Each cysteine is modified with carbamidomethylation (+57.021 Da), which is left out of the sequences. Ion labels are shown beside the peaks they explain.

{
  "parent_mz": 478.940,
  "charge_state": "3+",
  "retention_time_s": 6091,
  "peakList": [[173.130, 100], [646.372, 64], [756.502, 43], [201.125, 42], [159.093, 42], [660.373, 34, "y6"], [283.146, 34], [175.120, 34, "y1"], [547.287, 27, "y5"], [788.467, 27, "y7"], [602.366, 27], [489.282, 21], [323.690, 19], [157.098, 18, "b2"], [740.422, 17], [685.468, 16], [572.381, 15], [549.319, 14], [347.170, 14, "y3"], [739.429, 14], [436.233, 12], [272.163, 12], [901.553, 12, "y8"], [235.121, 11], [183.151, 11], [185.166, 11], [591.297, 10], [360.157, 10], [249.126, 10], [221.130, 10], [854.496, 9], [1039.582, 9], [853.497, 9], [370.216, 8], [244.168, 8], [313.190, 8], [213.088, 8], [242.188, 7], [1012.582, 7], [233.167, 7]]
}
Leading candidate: GVETFLKLSLGDR
Estimated confidence: 99%
Modified residues: none | Formula: C64H107N17O20 | Theoretical neutral mass: 1433.7878 Da | Matched intensity: 21% | Measured neutral mass: 1433.798 Da

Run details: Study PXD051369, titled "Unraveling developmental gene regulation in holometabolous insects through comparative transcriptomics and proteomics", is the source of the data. This one is from Bombyx mori. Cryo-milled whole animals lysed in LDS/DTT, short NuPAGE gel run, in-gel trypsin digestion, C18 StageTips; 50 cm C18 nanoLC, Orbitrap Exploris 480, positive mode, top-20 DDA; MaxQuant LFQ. Sample conditions: material: whole animal; time: egg, freshly laid (white); stage: egg. Digestion protease: trypsin. These are HCD spectra acquired on Orbitrap Exploris 480.